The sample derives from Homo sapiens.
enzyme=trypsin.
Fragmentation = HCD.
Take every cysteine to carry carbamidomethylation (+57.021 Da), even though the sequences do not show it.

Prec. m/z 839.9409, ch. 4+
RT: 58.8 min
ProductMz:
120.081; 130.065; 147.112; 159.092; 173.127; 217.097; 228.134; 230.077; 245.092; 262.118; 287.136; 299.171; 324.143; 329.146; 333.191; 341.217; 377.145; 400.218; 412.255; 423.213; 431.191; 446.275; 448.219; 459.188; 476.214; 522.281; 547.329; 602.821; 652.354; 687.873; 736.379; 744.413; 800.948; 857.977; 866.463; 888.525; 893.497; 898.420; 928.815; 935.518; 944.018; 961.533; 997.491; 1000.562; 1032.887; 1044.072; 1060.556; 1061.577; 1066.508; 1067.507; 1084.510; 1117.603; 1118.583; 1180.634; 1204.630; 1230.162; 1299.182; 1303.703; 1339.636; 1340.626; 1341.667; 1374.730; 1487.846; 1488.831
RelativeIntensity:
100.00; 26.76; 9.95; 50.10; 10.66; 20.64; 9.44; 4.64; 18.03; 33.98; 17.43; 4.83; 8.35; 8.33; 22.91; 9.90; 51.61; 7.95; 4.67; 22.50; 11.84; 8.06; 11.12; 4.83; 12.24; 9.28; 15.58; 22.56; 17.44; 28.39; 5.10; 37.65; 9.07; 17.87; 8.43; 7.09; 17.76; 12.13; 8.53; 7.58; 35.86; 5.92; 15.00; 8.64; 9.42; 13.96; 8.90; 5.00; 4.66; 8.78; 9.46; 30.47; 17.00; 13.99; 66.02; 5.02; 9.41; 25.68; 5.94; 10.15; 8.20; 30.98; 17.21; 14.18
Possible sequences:
1. FNDVVWHVSWSITANILAVSGGDNKVTLWK (99%)
Modifications: none
Elemental formula: C156H234N40O43
Mass error: -0.3 ppm
Matched intensity: 82%
Organism: Homo sapiens
Observed mass: 3355.734 Da
Order taken from the database: F1-N2, V5-H7, G21-D23, N24-V26
Assigned peaks:
  120.081 imm F
  147.112 y1+
  159.092 imm W
  228.134 internal-NI
  230.077 internal-ND
  245.092 b2-NH3+
  262.118 b2+
  287.136 internal-TAN
  299.171 internal-ANI
  324.143 internal-WH
  329.146 internal-NDV
  333.191 y2+
  341.217 internal-NIL
  377.145 b3+
  400.218 internal-ITAN
  412.255 internal-ANIL
  423.213 internal-VWH
  446.275 y3+
  448.219 a4+
  459.188 b4-NH3+
  476.214 b4+
  522.281 y9-NH3++
  547.329 y4+
  602.821 y11++
  652.354 y12++
  687.873 y13++
  744.413 y14++
  800.948 y15++
  857.977 y16++
  888.525 y7+
  893.497 y17++
  898.420 b7+
  935.518 y18-NH3++
  944.018 y18++
  997.491 b8+
  1000.562 y19++
  1044.072 y20++
  1066.508 b9-H2O+
  1067.507 b9-NH3+
  1084.510 b9+
  1117.603 y10+
  1180.634 y22++
  1204.630 y11+
  1230.162 y23++
  1303.703 y12+
  1339.636 b11-H2O+
  1374.730 y13+